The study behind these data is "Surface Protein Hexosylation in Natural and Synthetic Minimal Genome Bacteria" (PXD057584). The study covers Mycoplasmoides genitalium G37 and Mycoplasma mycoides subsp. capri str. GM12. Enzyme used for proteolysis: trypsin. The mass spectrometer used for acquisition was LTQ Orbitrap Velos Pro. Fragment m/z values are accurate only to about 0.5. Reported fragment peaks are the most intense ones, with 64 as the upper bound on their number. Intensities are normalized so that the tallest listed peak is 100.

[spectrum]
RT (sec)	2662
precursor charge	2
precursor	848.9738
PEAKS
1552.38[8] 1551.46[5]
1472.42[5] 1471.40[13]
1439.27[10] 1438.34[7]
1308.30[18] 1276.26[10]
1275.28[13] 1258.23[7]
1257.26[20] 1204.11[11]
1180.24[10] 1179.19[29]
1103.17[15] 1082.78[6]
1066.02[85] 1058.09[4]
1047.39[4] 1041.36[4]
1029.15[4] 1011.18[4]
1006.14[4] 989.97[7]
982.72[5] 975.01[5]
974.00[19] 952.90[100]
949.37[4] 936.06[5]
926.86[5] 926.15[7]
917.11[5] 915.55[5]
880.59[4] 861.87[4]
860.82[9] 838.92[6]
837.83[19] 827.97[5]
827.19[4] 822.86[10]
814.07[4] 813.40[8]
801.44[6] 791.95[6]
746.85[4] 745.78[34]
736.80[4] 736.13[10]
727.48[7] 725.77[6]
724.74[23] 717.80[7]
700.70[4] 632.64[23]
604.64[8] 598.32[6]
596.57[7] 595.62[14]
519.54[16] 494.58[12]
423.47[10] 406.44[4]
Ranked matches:
- LLYELIDLETAYLK, firm
Modifications: none
Formula: C81H129N15O24
Calculated mass: 1695.9335 Da
Bonds covered: 9 of 13
Source protein: ribonucleoside-diphosphate reductase (nrdF, A0AAE2EI34)
Position in protein: 245-258
Measured neutral mass: 1695.933 Da
Fragment matches: y8 952.90; y9 1066.02; b6 745.78; b5 632.64; y6 724.74; y7 837.83; b8 974.00; b4 519.54; y5 595.62; y4 494.58; b10 1204.11; y3 423.47; y12^2 736.13; b7 860.82; a5 604.64; y5 13C 596.57; a6 717.80; y7 13C 838.92; y6 13C 725.77; b8 13C 975.01; b7 13C 861.87; b6 13C 746.85